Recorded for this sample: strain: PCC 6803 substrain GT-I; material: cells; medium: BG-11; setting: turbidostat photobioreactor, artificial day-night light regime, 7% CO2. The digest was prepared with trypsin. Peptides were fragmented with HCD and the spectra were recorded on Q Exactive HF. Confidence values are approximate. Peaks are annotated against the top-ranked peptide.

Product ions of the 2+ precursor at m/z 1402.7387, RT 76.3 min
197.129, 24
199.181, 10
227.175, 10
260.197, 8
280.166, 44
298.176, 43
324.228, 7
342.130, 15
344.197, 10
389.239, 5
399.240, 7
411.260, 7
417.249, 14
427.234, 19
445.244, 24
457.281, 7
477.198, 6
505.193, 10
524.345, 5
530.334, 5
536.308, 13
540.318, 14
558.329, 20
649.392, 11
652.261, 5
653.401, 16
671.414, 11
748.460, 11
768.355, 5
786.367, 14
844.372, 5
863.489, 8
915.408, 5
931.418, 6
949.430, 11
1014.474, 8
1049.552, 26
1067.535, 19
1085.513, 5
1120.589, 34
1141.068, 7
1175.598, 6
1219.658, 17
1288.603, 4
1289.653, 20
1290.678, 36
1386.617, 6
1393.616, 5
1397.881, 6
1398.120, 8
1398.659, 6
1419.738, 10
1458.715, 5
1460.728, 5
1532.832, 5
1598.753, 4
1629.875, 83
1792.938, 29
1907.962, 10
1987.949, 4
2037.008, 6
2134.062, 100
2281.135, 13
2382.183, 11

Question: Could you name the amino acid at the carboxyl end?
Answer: Lysine, i.e. K.

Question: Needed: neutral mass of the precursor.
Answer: By the relation M = (m/z − 1.00728) × 2, M is 2803.463 Da.

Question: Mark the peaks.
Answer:
y2: 260.20
y3: 389.24
y4: 536.31
y5: 649.39
y6: 748.46
y7: 863.49
y9: 1049.55
y10: 1120.59
y11: 1219.66
y13: 1419.74
y14: 1532.83
y15: 1629.88
y16: 1792.94
y17: 1907.96
y18: 2037.01
y19: 2134.06
y19 2+: 1067.54
y20: 2281.14
y20 2+: 1141.07
y21: 2382.18
y23 2+: 1289.65
b2: 227.18
b3: 324.23
b5: 524.35
b6: 671.41
b10: 1175.60
b6-H2O: 653.40
a2: 199.18
internal PV: 197.13
internal PVT-H2O: 280.17
internal PVT: 298.18
internal PED: 342.13
internal IPVT: 411.26
internal PVTF: 445.24
internal PEDY: 505.19

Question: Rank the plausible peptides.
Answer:
1. LIPVTFPEDYPLEAVAGEDVLFEIK: 99%

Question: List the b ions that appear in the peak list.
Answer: b2, b3, b5, b6 and b10.

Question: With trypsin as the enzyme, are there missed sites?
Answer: No.

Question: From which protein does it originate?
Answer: Trigger factor (tig, Q55511), residues 228 to 252.